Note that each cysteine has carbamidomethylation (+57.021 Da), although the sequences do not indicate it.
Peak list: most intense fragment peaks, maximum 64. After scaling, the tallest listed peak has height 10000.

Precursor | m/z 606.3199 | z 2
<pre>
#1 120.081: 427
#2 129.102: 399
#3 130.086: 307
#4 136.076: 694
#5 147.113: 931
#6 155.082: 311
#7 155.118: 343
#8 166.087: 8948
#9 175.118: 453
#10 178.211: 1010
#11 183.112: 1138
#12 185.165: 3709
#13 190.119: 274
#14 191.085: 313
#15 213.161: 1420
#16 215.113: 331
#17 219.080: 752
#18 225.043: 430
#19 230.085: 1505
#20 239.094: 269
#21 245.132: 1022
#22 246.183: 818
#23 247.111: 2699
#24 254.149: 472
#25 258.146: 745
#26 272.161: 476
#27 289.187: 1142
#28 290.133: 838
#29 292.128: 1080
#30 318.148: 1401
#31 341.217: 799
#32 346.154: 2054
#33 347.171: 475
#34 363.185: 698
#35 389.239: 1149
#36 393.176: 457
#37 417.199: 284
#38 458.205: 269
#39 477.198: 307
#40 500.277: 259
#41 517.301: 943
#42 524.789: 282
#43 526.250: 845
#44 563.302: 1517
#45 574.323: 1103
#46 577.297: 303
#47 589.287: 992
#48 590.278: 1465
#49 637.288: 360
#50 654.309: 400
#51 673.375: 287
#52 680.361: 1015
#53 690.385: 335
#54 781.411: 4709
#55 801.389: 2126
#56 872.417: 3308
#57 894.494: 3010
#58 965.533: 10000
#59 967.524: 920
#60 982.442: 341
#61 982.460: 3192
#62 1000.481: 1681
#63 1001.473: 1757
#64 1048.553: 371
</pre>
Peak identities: 147.113 y1 +K, 389.239 y3 +LE, 517.301 y4 +Q, 680.361 y5 +Y, 781.411 y6 +T, 894.494 y7 +L, 965.533 y8 +A, 247.111 b2 +VM(ox), 318.148 b3 +A, 129.102 y1-H2O, 130.086 y1-NH3, 258.146 y2-H2O, 183.112 b2-CH4SO, 254.149 b3-CH4SO, 574.323 parent-CH4SO++, 393.176 internal-TYQ, 136.076 imm Y
Best candidate: VM(ox)ALTYQLEK
Reliability: 99%
Monoisotopic mass: 1210.6268 Da
Intensity explained: 38%
Backbone bonds with an ion: 7 of 9
Residues whose order the peaks leave open: V1-M2, L8-E9

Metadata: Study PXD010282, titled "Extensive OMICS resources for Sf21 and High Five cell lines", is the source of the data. Organisms in this study: Spodoptera frugiperda and Trichoplusia ni. Recorded for this sample: strain: High Five; material: cells; extract: tryptic peptides, high pH reversed-phase prefractionated; method: MaxQuant Andromeda peak list, HCD FTMS. For digestion, trypsin was used. Peaks come from MaxQuant's processed lists, in which most multiply charged fragments are given as 1+.